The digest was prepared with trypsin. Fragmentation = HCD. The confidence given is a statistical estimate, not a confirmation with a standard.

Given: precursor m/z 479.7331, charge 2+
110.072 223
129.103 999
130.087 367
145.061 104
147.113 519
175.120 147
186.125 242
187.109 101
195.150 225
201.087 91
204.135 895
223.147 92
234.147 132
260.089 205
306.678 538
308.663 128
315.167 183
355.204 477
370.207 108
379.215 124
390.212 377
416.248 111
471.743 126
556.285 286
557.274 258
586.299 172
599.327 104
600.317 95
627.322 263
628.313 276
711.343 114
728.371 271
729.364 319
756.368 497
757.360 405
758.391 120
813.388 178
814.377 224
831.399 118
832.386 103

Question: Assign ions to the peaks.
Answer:
y1+ 147.11
y2+ 234.15
y5+ 586.30
b2+ 145.06
b3+ 260.09
y1-H2O+ 129.10
y1-NH3+ 130.09
H immonium 110.07

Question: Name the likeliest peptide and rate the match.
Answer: SGDIHNTSK, high, 99%
Probably mixed in: RAQAEAEGK [z=2] - y2+ 204.14, b5+ 556.29, b6+ 627.32, b7+ 756.37, b8+ 813.39